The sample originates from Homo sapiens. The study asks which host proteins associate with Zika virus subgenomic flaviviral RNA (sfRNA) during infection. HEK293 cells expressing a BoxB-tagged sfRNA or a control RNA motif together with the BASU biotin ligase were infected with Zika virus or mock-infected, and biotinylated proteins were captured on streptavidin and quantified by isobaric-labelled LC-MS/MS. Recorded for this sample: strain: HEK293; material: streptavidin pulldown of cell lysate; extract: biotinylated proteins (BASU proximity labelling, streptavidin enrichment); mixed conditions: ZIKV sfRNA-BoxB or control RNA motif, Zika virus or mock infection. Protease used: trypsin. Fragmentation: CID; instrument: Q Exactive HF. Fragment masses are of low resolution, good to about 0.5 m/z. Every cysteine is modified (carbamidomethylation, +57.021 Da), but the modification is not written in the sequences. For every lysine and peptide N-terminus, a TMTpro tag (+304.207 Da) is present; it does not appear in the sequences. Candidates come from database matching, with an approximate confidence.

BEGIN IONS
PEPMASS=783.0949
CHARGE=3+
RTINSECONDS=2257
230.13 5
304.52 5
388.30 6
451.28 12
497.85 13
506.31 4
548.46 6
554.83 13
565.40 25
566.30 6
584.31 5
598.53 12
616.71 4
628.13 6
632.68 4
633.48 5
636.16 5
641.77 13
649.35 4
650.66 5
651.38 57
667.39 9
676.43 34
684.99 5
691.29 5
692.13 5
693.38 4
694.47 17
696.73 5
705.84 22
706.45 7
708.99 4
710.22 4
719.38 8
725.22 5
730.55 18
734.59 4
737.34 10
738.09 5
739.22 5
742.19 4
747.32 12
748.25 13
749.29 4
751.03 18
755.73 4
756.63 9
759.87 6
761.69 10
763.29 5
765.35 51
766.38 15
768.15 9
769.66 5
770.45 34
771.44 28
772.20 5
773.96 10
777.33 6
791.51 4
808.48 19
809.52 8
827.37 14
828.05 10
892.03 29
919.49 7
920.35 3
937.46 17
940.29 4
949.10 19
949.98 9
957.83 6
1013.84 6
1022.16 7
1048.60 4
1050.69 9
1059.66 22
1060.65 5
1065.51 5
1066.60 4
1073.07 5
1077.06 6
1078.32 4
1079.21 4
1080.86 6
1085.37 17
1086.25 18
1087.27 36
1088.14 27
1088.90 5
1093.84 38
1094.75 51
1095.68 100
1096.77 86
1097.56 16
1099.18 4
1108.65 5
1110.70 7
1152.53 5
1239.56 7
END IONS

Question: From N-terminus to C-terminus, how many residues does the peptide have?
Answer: Peptide length = 12 residues.

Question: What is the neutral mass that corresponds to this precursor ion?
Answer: Subtract 1.00728 from the m/z and multiply the result by 3: 2346.263 Da.

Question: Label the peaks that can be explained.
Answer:
451.28 → y1
565.40 → y2
694.47 → y3
808.48 → y4
937.46 → y5
1065.51 → y6
1152.53 → y7
1239.56 → y8
497.85 → b3^2
1108.65 → b4
554.83 → b4^2
598.53 → b5^2
641.77 → b6^2
705.84 → b7^2
770.45 → b8^2
827.37 → b9^2
892.03 → b10^2
949.10 → b11^2
676.43 → y3-H2O
919.49 → y5-H2O
761.69 → b8-H2O^2
566.30 → y2 isotope
809.52 → y4 isotope
920.35 → y5-H2O isotope
1066.60 → y6 isotope

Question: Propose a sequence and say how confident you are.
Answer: KQENSSQENENK (0.99)

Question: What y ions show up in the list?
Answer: y1, y2, y3, y4, y5, y6, y7 and y8.